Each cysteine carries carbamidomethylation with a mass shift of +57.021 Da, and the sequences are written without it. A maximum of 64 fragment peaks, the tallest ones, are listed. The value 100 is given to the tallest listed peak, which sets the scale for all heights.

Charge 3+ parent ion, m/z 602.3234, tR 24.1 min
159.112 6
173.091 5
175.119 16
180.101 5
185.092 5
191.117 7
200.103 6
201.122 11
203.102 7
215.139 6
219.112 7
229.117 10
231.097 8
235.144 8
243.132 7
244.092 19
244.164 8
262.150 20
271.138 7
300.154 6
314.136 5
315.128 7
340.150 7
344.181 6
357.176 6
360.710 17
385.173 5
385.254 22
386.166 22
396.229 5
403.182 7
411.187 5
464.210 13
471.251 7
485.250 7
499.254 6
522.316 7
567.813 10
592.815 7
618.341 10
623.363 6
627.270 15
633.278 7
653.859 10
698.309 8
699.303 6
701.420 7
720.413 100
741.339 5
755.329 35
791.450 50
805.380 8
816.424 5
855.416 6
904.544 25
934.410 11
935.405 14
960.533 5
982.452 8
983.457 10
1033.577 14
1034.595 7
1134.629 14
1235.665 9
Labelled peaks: 175.119 is y1 +R | 385.254 is y3 +PI | 522.316 is y4 +H | 623.363 is y5 +T | 720.413 is y6 +P | 360.710 is y6 2+ | 791.450 is y7 +A | 396.229 is y7 2+ | 904.544 is y8 +L | 1033.577 is y9 +E | 1134.629 is y10 +T | 567.813 is y10 2+ | 1235.665 is y11 +T | 618.341 is y11 2+ | 653.859 is y12 2+ +A | 271.138 is b3 +AAQ | 386.166 is b4 +D | 499.254 is b5 +I | 173.091 is internal-AT | 185.092 is internal-TT-H2O | 200.103 is internal-AQ | 201.122 is internal-DI-CO | 203.102 is internal-TT | 215.139 is internal-EL-CO | 229.117 is internal-DI | 231.097 is internal-TE | 243.132 is internal-EL | 244.092 is internal-QD | 300.154 is internal-DIA | 315.128 is internal-AQD | 344.181 is internal-TEL | 357.176 is internal-QDI | 403.182 is internal-ATTE
ID: AAQDIATTELAPTHPIR [99%]
PTMs: none
Precursor mass error: +0.3 ppm
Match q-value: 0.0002
Order not shown by the fragments: A1-Q3, P15-I16

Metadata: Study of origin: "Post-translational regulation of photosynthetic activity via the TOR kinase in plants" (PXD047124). The sample is from Nicotiana benthamiana. Agroinfiltrated leaves; biotin-labelled proteins enriched on streptavidin beads, or GFP-fusions immunoprecipitated with anti-GFP nanobody beads; on-bead or S-trap trypsin digestion; C18 nanoLC, Q Exactive Plus positive mode, top-10 DDA. The sample: material: leaf; treatment: biotin labelling; time: 2 h; extract: streptavidin enrichment of biotinylated proteins. Proteolytic enzyme: trypsin. Fragmentation: HCD.